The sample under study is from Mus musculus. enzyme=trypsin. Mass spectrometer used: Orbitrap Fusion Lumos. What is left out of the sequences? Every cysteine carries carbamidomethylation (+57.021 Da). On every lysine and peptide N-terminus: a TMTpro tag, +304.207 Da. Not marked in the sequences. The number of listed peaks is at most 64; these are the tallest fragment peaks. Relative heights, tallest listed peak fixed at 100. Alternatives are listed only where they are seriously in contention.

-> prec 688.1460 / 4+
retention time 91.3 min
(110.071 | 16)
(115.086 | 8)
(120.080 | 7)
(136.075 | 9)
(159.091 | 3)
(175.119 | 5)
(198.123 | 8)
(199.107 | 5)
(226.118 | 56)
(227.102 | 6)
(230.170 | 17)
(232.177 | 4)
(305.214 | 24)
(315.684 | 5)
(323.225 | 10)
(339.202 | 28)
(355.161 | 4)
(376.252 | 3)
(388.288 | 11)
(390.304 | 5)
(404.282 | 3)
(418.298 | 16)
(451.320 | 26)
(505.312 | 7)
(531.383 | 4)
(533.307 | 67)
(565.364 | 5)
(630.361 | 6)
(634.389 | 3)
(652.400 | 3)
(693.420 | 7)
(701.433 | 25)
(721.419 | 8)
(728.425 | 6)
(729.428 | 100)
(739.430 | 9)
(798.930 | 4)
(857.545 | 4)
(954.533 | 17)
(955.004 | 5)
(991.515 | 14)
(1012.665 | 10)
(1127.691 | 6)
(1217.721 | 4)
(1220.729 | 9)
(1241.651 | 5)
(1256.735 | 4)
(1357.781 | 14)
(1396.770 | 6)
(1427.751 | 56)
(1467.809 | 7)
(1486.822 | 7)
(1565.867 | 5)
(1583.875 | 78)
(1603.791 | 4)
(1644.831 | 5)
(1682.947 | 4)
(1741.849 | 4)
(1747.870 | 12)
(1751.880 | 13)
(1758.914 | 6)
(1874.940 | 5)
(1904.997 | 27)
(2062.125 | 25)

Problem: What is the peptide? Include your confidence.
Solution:
#1 PMPVPQLVPETEDEKK (99%)

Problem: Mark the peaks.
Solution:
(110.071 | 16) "?"
(115.086 | 8) "?"
(120.080 | 7) "?"
(136.075 | 9) "?"
(159.091 | 3) "?"
(175.119 | 5) "?"
(198.123 | 8) "?"
(199.107 | 5) "?"
(226.118 | 56) "?"
(227.102 | 6) "?"
(230.170 | 17) "?"
(232.177 | 4) "?"
(305.214 | 24) "tag ion"
(315.684 | 5) "?"
(323.225 | 10) "?"
(339.202 | 28) "int. PQL"
(355.161 | 4) "?"
(376.252 | 3) "?"
(388.288 | 11) "?"
(390.304 | 5) "?"
(404.282 | 3) "?"
(418.298 | 16) "?"
(451.320 | 26) "y1"
(505.312 | 7) "a2"
(531.383 | 4) "?"
(533.307 | 67) "b2"
(565.364 | 5) "?"
(630.361 | 6) "b3"
(634.389 | 3) "int. PVPQLV"
(652.400 | 3) "?"
(693.420 | 7) "?"
(701.433 | 25) "a4"
(721.419 | 8) "?"
(728.425 | 6) "?"
(729.428 | 100) "b4"
(739.430 | 9) "?"
(798.930 | 4) "?"
(857.545 | 4) "?"
(954.533 | 17) "b6"
(955.004 | 5) "?"
(991.515 | 14) "?"
(1012.665 | 10) "y3"
(1127.691 | 6) "y4"
(1217.721 | 4) "?"
(1220.729 | 9) "?"
(1241.651 | 5) "?"
(1256.735 | 4) "y5"
(1357.781 | 14) "y6"
(1396.770 | 6) "?"
(1427.751 | 56) "?"
(1467.809 | 7) "?"
(1486.822 | 7) "y7"
(1565.867 | 5) "y8-H2O"
(1583.875 | 78) "y8"
(1603.791 | 4) "?"
(1644.831 | 5) "?"
(1682.947 | 4) "y9"
(1741.849 | 4) "?"
(1747.870 | 12) "?"
(1751.880 | 13) "?"
(1758.914 | 6) "?"
(1874.940 | 5) "?"
(1904.997 | 27) "?"
(2062.125 | 25) "?"

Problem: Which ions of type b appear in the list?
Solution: b2, b3, b4 and b6.

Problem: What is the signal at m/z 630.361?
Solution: m/z 630.361 is due to b3, that is, the first 3 residues (PMP), charge 1+.

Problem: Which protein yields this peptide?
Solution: Cytosolic acyl coenzyme A thioester hydrolase (Acot7, Q91V12), residues 342 to 357.